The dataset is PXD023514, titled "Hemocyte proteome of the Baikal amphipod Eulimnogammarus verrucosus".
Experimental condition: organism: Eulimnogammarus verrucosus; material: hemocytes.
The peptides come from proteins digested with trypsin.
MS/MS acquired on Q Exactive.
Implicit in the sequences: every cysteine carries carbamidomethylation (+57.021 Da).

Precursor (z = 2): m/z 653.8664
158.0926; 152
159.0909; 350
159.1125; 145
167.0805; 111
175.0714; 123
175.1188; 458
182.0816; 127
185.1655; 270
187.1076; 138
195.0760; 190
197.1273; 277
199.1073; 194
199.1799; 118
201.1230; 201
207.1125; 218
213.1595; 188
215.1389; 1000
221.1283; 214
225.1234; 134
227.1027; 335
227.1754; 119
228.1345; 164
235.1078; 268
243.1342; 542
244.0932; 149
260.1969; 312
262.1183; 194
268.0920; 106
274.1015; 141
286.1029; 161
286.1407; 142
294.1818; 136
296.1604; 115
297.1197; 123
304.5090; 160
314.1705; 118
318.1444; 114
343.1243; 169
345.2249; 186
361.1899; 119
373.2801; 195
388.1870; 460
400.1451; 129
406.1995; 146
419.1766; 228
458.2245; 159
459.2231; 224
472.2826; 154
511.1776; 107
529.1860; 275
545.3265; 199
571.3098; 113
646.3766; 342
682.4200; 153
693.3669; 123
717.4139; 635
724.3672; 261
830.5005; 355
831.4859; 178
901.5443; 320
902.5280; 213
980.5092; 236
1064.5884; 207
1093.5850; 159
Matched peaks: a2 at 215.1389 | b2-H2O at 225.1234 | b2 at 243.1342 | y2 at 260.1969 | int TGD at 274.1015 | int GDL at 286.1407 | y3 at 373.2801 | b3-H2O at 388.1870 | b3 at 406.1995 | b4-H2O at 459.2231 | y5 at 545.3265 | y6 at 646.3766 | y7 at 717.4139 | y8 at 830.5005 | y9 at 901.5443 | y10 at 1064.5884
Candidate: ELYALATGDLLK
Estimated probability: 0.99
Calculated mass: 1305.7180 Da; Precursor error: +0.2 ppm; Matched intensity: 38%; Backbone bonds with an ion: 8 of 11